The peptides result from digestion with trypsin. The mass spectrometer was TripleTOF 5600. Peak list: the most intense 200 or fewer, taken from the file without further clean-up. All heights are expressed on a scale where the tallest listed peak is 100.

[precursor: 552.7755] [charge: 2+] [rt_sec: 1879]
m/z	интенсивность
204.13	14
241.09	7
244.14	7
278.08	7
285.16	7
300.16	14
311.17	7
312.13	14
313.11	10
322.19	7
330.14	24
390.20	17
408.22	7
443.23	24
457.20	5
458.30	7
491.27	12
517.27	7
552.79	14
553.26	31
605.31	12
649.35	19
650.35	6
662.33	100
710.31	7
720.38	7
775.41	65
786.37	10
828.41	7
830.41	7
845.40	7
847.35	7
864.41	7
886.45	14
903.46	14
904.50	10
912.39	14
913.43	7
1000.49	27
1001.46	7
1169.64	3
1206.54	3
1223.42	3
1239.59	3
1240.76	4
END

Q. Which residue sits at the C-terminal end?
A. K = lysine.

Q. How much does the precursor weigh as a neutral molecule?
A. Mass (neutral) 1103.536 Da, computed as (m/z − 1.00728) × 2.

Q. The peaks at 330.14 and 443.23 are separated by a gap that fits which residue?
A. For a gap of 113.09, the match is leucine or isoleucine (L/I), with residue mass 113.08.

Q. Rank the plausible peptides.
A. NSQIGNTWGK
Confidence in the match: 99%

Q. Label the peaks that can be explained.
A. y6 (662.33); y7 (775.41); b3 (330.14); b4 (443.23); y8 (903.46); y2 (204.13); b3-H2O (312.13); y8-NH3 (886.45); y5 (605.31)

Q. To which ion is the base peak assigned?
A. Peak at m/z 662.33, assigned y6: the last 6 residues (GNTWGK), charge 1+.

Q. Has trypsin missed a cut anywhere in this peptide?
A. It has none.